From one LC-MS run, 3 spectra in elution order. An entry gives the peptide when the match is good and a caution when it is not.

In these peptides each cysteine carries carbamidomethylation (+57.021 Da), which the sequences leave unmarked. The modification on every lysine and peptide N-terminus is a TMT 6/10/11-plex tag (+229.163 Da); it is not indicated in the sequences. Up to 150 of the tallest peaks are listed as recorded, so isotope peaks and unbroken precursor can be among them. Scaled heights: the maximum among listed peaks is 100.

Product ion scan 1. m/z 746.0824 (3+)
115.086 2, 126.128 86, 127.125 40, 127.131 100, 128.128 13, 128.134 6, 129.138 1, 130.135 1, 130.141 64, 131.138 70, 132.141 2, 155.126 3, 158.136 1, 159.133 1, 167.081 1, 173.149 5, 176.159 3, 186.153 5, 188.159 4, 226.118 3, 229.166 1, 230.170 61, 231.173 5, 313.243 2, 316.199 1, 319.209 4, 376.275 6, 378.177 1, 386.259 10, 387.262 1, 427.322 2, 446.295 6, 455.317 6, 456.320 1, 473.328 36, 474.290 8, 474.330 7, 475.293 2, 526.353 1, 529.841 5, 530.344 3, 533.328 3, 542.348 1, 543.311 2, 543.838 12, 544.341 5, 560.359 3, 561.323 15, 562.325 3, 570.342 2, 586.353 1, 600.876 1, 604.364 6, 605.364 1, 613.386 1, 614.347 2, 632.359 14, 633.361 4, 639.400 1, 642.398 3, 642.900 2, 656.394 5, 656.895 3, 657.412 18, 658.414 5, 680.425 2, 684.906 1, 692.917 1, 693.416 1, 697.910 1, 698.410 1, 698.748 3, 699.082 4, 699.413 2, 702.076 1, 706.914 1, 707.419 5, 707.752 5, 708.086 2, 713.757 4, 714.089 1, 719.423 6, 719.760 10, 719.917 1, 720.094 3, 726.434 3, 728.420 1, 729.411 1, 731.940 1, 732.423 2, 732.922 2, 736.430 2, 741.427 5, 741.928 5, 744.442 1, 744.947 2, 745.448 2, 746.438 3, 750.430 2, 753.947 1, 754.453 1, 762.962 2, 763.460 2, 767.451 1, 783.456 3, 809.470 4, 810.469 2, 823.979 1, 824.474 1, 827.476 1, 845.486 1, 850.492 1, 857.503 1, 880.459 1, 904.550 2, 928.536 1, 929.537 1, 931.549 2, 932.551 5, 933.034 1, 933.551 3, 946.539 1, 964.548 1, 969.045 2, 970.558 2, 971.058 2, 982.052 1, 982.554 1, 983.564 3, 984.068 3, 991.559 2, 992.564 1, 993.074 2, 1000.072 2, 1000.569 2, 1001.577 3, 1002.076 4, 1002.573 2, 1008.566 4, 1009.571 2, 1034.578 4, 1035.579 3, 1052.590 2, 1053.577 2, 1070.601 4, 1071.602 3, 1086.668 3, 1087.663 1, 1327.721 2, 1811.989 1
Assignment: PFSAPKPQTS(ph)PSPK
Probability correct: 60%
Close rivals: PFSAPKPQT(ph)SPSPK (35%)
Identified fragments (first sequence): y1 376.28 | y2 473.33 | y3 560.36 | y4 657.41 | b2 474.29 | b3 561.32 | b4 632.36 | b5 729.41 | b6 1086.67 | b6(2+) 543.84 | b8(2+) 656.39 | b9(2+) 706.91 | y2-18 455.32 | y3-18 542.35 | y4-18 639.40 | y5-98 726.43 | y6-98 827.48 | y8-98 1052.59 | y10-98(2+) 753.95 | b3-18 543.31 | b4-18 614.35 | b9-18(2+) 697.91 | b10-98(2+) 741.43 | a2 446.30 | a3 533.33 | a4 604.36 | APK internal 526.35 | SAPK internal 613.39 | PKPQ internal 680.43 | intact tag 230.17 | tag reporter 126.13 | tag reporter 127.13 | tag reporter 127.13 | tag reporter 128.13 | tag reporter 128.13 | tag reporter 129.14 | tag reporter 130.14 | tag reporter 130.14 | tag reporter 131.14 | tag reporter iso1 132.14 | intact tag iso1 231.17 | y2-18 iso1 456.32 | y2 iso1 474.33 | b2 iso1 475.29 | b6(2+) iso1 544.34 | b3 iso1 562.33 | a4 iso1 605.36 | b4 iso1 633.36 | b8(2+) iso1 656.90 | y4 iso1 658.41 | b9-18(2+) iso1 698.41 | b10-98(2+) iso1 741.93 | y10-98(2+) iso1 754.45 | b6 iso1 1087.66

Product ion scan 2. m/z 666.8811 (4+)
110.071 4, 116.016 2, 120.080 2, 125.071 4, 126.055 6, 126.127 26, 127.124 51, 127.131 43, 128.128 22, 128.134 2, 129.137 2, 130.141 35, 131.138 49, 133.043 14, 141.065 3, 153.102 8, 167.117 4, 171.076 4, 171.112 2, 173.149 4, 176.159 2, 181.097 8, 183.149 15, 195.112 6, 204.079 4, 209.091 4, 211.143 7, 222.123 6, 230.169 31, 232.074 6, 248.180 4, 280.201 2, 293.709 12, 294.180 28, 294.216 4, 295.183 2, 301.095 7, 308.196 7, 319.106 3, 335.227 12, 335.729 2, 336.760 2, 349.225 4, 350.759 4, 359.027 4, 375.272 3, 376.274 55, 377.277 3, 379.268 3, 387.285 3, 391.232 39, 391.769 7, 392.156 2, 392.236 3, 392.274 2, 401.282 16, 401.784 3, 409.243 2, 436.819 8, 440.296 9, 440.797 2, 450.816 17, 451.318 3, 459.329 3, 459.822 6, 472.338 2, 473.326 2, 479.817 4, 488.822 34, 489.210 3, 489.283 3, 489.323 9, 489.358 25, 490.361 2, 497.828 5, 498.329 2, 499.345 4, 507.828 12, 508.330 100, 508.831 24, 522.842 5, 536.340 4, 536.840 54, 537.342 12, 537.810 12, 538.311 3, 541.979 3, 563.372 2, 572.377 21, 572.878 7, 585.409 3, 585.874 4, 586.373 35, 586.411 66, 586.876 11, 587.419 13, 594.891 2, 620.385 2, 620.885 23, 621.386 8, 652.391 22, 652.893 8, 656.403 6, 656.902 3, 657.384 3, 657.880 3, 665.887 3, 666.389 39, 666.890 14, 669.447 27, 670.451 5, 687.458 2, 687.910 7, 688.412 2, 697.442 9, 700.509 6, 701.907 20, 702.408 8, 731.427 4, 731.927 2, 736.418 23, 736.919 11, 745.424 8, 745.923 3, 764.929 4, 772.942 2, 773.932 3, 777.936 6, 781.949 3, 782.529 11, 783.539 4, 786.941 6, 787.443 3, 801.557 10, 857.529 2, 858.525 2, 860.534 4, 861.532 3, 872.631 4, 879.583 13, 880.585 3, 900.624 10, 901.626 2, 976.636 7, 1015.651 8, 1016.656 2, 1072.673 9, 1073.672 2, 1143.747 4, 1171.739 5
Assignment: KLTVN(deam)GVCAS(ph)TPPLTPIK
Probability correct: 80%
Close rivals: KLTVNGVCASTPPLT(ph)PIK with an M+1 precursor (10%)
Identified fragments (first sequence): y1 376.27 | y2 489.36 | y3 586.41 | y3(2+) 293.71 | y4 687.46 | y7(2+) 497.83 | b1(2+) 294.22 | b2 700.51 | b2(2+) 350.76 | b3 801.56 | b3(2+) 401.28 | b4 900.62 | b4(2+) 450.82 | b5 1015.65 | b5(2+) 508.33 | b6 1072.67 | b6(2+) 536.84 | b7 1171.74 | b7(2+) 586.37 | b9(2+) 701.91 | y4-18 669.45 | y4-18(2+) 335.23 | y5-18 782.53 | y5-18(2+) 391.77 | y6-18 879.58 | y6-18(2+) 440.30 | y7-18 976.64 | y7-18(2+) 488.82 | b8-18(2+) 657.38 | b8-17(2+) 657.88 | b10-98(2+) 736.42 | b11-98(2+) 786.94 | a4 872.63 | a7 1143.75 | PP-28 internal 167.12 | PL-28 internal 183.15 | PP internal 195.11 | CA-28 internal 204.08 | PL internal 211.14 | CA internal 232.07 | PPL internal 308.20 | TPPL internal 409.24 | imm. C(cam) 133.04 | intact tag 230.17 | tag reporter 126.13 | tag reporter 127.12 | tag reporter 127.13 | tag reporter 128.13 | tag reporter 128.13 | tag reporter 129.14 | tag reporter 130.14 | tag reporter 131.14 | y4-18(2+) iso1 335.73 | y1 iso1 377.28 | y5-18(2+) iso1 392.27 | b3(2+) iso1 401.78 | y6-18(2+) iso1 440.80 | b4(2+) iso1 451.32 | y7-18(2+) iso1 489.32 | y2 iso1 490.36 | y7(2+) iso1 498.33 | b5(2+) iso1 508.83 | b6(2+) iso1 537.34 | b7(2+) iso1 586.88 | y3 iso1 587.42 | y4-18 iso1 670.45 | b9(2+) iso1 702.41 | b10-98(2+) iso1 736.92 | y5-18 iso1 783.54 | b11-98(2+) iso1 787.44 | y6-18 iso1 880.59 | b4 iso1 901.63 | b5 iso1 1016.66 | b6 iso1 1073.67

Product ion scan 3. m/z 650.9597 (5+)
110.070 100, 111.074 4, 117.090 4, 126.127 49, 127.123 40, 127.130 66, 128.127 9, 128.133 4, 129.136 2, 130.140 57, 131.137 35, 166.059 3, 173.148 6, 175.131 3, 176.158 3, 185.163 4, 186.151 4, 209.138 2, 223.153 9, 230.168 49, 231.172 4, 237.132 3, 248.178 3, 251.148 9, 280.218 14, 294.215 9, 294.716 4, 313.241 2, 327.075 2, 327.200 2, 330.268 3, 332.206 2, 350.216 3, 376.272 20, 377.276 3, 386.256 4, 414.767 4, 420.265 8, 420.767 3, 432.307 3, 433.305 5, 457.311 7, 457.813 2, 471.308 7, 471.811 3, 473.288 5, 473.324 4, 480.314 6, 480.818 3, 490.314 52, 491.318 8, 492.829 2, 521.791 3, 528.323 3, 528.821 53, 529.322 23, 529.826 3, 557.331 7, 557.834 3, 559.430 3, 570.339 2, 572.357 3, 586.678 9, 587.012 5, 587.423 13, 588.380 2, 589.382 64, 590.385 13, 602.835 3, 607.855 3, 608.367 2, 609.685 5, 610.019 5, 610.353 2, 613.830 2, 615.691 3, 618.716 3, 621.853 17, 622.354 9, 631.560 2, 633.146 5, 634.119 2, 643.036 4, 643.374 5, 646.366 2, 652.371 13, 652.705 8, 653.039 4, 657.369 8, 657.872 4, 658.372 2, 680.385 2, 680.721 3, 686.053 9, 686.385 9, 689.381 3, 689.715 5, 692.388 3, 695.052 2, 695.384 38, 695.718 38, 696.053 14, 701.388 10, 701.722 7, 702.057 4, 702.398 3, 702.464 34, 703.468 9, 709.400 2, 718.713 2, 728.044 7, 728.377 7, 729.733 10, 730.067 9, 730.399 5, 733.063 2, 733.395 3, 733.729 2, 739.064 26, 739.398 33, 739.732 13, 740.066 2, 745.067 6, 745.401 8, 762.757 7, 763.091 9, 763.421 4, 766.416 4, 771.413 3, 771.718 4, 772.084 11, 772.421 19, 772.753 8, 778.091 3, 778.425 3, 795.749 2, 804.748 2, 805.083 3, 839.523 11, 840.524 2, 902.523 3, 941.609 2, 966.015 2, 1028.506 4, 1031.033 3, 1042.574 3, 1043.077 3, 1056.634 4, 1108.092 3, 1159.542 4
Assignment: KPSGLN(deam)GEAS(ph)KSQEMVHLVNK
Probability correct: 90%
Identified fragments: y1 376.27 | y2 490.31 | y3 589.38 | y4 702.46 | y5 839.52 | y5(2+) 420.27 | b1 587.42 | b1(2+) 294.22 | b3(2+) 386.26 | b4(2+) 414.77 | b5 941.61 | b5(2+) 471.31 | b6 1056.63 | b6(2+) 528.82 | b7(2+) 557.33 | b8(2+) 621.85 | b9(2+) 657.37 | b14(3+) 728.04 | b15(3+) 771.72 | b16(3+) 804.75 | y2-17 473.29 | y3-17 572.36 | b14-98(2+) 1042.57 | b15-98(2+) 1108.09 | a1 559.43 | VH-28 internal 209.14 | HL-28 internal 223.15 | VH internal 237.13 | HL internal 251.15 | LVN internal 327.20 | VHL internal 350.22 | imm. H 110.07 | intact tag 230.17 | tag reporter 126.13 | tag reporter 127.12 | tag reporter 127.13 | tag reporter 128.13 | tag reporter 128.13 | tag reporter 129.14 | tag reporter 130.14 | tag reporter 131.14 | imm. H iso1 111.07 | intact tag iso1 231.17 | b1(2+) iso1 294.72 | y1 iso1 377.28 | y5(2+) iso1 420.77 | b5(2+) iso1 471.81 | y2 iso1 491.32 | b6(2+) iso1 529.32 | b6(2+) iso2 529.83 | b7(2+) iso1 557.83 | y3 iso1 590.39 | b8(2+) iso1 622.35 | b9(2+) iso1 657.87 | b9(2+) iso2 658.37 | y4 iso1 703.47 | b14(3+) iso1 728.38 | b16(3+) iso1 805.08 | y5 iso1 840.52 | b14-98(2+) iso1 1043.08

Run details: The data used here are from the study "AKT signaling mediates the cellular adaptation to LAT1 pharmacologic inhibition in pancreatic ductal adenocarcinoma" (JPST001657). Biological source: Homo sapiens. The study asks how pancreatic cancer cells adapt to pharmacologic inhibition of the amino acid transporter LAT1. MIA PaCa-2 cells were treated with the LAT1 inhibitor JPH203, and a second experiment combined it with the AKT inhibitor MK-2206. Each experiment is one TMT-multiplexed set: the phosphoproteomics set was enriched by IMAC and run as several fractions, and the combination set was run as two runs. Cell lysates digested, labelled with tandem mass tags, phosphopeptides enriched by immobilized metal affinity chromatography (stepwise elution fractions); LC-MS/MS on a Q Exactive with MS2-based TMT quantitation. Proteolysis: trypsin. Recorded on Q Exactive.